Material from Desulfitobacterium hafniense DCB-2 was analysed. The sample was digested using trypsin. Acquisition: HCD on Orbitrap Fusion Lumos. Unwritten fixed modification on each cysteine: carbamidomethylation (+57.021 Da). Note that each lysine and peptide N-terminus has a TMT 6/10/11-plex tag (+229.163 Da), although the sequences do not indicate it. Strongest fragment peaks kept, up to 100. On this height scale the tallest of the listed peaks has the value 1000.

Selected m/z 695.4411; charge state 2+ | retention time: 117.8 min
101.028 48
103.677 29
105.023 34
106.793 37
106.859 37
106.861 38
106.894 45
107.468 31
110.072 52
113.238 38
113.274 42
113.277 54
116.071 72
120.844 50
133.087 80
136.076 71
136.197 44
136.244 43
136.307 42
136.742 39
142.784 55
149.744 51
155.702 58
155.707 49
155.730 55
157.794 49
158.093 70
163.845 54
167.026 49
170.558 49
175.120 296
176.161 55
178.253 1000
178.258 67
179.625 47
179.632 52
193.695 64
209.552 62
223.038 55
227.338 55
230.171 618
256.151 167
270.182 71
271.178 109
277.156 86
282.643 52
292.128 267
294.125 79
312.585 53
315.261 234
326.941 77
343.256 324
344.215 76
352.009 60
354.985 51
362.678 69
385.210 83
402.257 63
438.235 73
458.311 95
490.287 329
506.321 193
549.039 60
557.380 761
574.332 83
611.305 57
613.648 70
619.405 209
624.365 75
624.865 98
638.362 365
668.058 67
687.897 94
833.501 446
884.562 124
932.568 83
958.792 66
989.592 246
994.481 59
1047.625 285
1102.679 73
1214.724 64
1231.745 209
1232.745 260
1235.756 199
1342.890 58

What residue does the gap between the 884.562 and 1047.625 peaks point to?
The observed gap, 163.063, agrees with the residue mass of tyrosine (Y), 163.063.

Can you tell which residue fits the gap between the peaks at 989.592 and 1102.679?
The peaks are 113.087 apart, matching leucine or isoleucine (L/I) with residue mass 113.084.

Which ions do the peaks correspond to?
y5 557.380; whole tag 230.171; b5 833.501; b1 343.256; y1 175.120; y9 1047.625; b7 989.592; a1 315.261; b3 619.405; b2 506.321; y8 884.562; y2-17 271.178; y4 458.311; internal DVGL 385.210; b6 932.568; b8 1102.679; internal VGL 270.182; Y immonium 136.076; y1-17 158.093

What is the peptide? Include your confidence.
LYLVDVGLLR
Confidence in the match: 0.99

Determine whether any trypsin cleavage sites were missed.
No site was missed.

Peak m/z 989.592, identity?
The signal at m/z 989.592 corresponds to b7, namely the first 7 residues (LYLVDVG), charge 1+.

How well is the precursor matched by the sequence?
That is an error of +5.9 ppm, since the calculated m/z is 695.4370.

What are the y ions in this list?
y1, y4, y5, y8 and y9.